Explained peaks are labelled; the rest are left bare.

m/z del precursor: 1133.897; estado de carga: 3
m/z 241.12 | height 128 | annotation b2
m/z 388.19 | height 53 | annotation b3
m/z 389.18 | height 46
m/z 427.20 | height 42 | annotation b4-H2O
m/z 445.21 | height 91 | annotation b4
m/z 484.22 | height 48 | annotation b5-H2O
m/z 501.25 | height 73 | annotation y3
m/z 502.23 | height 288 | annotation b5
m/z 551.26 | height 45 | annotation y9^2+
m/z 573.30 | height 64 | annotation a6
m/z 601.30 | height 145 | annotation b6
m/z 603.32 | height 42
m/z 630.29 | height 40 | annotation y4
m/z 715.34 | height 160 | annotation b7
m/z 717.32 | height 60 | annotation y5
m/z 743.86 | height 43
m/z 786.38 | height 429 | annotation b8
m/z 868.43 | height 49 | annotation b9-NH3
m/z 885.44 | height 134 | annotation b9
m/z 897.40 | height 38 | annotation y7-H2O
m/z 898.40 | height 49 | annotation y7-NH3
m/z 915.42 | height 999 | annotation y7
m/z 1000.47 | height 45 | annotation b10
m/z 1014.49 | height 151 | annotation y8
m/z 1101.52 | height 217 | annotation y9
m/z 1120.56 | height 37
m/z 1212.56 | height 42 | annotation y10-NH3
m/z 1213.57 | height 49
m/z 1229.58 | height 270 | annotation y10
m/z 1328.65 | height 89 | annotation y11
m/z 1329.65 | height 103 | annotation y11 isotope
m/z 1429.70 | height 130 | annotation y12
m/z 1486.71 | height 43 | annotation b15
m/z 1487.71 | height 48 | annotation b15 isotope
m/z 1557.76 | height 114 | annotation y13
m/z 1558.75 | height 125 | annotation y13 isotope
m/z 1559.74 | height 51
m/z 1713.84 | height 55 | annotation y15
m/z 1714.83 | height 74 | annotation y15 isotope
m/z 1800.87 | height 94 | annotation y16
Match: [+26.0157]-VDFGGVNAVDSSAQLLSGVQTVQSVPTSEYYR [fairly high, 90%]
Modifications: an acetaldehyde adduct on the N-terminus
Theoretical neutral mass: 3398.6630 Da
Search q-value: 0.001
Stretches of unproven order: V1-D2, S11-L15, G18-V19, P26-T27, Y30-R32

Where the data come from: This one is from Drosophila melanogaster. The protease used was trypsin. The fragmentation method was HCD, and the measurements were made on Q Exactive.